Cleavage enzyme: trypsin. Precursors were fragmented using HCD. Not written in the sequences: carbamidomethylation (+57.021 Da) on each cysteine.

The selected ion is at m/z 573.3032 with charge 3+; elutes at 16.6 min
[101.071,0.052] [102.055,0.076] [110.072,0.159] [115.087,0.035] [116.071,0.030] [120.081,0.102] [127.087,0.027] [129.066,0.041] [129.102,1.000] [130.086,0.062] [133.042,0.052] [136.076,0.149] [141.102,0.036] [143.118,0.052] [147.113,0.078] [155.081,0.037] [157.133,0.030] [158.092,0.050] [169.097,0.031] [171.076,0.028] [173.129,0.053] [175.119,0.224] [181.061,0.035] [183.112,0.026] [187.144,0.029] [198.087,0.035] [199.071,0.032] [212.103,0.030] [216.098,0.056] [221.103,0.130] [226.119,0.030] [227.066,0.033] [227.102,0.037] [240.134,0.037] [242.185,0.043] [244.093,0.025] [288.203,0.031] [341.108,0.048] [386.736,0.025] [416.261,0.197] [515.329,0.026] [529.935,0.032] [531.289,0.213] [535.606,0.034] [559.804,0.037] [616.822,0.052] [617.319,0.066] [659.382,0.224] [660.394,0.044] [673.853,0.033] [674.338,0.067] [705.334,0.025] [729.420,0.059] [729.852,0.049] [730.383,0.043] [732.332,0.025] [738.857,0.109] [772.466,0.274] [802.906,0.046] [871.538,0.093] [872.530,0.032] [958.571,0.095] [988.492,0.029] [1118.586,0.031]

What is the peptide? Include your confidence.
LKEDNCSVLKDQLR - almost certain, 99%

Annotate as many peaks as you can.
y1+ at 175.12; y2+ at 288.20; y3+ at 416.26; y4+ at 531.29; y5+ at 659.38; y6+ at 772.47; y6++ at 386.74; y7+ at 871.54; y8+ at 958.57; y9+ at 1118.59; y9++ at 559.80; y10++ at 616.82; y11++ at 674.34; y12++ at 738.86; y13++ at 802.91; y13+++ at 535.61; b2+ at 242.19; y1-NH3+ at 158.09; y12-H2O++ at 729.85; immonium Q at 101.07; immonium E at 102.06; immonium C(cam) at 133.04; y10++ isotope at 617.32